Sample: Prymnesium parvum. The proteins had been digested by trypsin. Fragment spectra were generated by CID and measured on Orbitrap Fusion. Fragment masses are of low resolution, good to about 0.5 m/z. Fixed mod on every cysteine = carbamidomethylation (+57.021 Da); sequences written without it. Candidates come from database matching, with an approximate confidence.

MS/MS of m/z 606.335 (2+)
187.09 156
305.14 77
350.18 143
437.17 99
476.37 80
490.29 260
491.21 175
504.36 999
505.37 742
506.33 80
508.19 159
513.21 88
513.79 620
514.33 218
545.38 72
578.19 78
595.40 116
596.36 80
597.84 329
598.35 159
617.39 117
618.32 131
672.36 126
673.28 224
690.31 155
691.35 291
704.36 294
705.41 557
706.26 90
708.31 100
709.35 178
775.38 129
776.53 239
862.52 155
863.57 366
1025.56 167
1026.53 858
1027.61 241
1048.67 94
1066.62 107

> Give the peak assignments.
ion	m/z
b2	187.09
b3	350.18
b4	437.17
b5-H2O	490.29
y4	504.36
b5	508.19
y9++	513.21
b6-NH3	578.19
b6	595.40
y5	617.39
b7-H2O	690.31
y6	704.36
b7	708.31
y7	775.38
y8	862.52
y9	1025.56

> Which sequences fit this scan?
  SVYSASIPFLK [very strong, 99%]

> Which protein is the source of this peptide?
Uncharacterized protein (AB1Y20_013864, A0AB34IE70), residues 39 to 49.

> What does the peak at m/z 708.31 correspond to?
That's b7 at m/z 708.31, in other words the first 7 residues (SVYSASI), charge 1+.

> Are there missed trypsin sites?
No, none.

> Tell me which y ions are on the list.
y4, y5, y6, y7, y8 and y9.